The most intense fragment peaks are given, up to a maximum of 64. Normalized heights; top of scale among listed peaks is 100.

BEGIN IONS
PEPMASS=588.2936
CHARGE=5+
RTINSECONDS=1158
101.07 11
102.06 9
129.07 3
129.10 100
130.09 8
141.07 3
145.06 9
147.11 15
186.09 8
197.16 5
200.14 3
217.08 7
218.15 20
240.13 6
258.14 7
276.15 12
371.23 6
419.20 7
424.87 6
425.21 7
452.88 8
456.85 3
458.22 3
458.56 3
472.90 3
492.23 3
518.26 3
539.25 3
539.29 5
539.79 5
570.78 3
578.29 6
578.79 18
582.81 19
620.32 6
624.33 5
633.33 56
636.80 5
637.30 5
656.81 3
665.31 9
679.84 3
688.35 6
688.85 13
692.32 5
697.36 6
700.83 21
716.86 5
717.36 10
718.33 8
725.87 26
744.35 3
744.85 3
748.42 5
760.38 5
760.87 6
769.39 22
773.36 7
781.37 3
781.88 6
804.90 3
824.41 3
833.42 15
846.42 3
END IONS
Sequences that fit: {"KIEGKDEKNDN(+0.98)GASGQTSESIKKSEEK": "85%", "KIEGKDEKN(+0.98)DNGASGQTSESIKKSEEK": "10%"}
Positional isomers that this scan does not fully resolve.
Mods: deamidation on N11
Elemental formula: C119H201N35O51
Precursor mass error: +3.6 ppm
Organism: Homo sapiens
Observed mass: 2936.432 Da
Interpreted peaks, taking the likeliest candidate: 101.07: Q immonium, 102.06: E immonium, 129.07: GA internal, 129.10: y1-H2O, 130.09: y1-NH3, 145.06: SG internal, 147.11: y1, 186.09: GQ internal, 217.08: SE internal, 258.14: y2-H2O, 276.15: y2, 371.23: b3, 424.87: b11+++, 425.21: b11+++ isotope, 492.23: y4, 539.29: y9++, 539.79: y9++ isotope, 570.78: b10-NH3++, 582.81: y10++, 620.32: y5, 624.33: y11-H2O++, 633.33: y11++, 636.80: b11++, 637.30: b11++ isotope, 656.81: b12-NH3++, 665.31: b12++, 688.35: y12-H2O++, 688.85: y12-NH3++, 692.32: b13-NH3++, 697.36: y12++, 700.83: b13++, 716.86: y13-H2O++, 717.36: y13-NH3++, 725.87: y13++, 744.35: b14++, 744.85: b14++ isotope, 748.42: y6, 760.38: y14-H2O++, 760.87: y14-NH3++, 769.39: y14++, 804.90: y15++, 824.41: y16-H2O++, 833.42: y16++

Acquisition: This sample is of Homo sapiens origin. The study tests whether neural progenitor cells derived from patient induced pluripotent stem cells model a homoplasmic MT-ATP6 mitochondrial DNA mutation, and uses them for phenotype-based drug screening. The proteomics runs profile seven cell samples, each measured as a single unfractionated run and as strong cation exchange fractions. The sample: method: strong cation exchange fractionation; extract: strong cation exchange peptide fraction; fraction: SCX fraction 5. Cleaved with trypsin. How were the ions fragmented? By HCD.